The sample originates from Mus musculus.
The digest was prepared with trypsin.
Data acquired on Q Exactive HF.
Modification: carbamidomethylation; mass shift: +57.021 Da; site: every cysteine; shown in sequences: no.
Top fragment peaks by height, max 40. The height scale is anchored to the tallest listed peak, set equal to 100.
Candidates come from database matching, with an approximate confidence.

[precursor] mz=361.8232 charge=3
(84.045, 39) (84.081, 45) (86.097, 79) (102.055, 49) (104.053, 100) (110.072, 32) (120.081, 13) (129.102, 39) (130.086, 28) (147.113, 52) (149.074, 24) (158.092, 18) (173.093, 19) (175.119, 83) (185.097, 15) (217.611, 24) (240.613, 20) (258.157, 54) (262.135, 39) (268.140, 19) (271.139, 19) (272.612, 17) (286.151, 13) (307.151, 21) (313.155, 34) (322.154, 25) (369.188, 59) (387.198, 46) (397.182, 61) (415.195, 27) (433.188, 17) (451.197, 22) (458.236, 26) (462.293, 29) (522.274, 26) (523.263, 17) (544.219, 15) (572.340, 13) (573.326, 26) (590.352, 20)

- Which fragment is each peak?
  y1+	175.12
y2+	322.15
y3+	451.20
b2+	286.15
b3+	415.20
y1-NH3+	158.09
y3-H2O+	433.19
y4-CH4SO+	458.24
b2-H2O+	268.14
b3-H2O+	397.18
b4-H2O+	544.22
b4-H2O++	272.61
a1+	102.06
a2+	258.16
a3+	387.20
imm. E-H2O	84.05
imm. M	104.05

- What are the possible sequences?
  EREM[Oxidation]AEM[Oxidation]R
Match confidence: 99%
Other candidates: n/a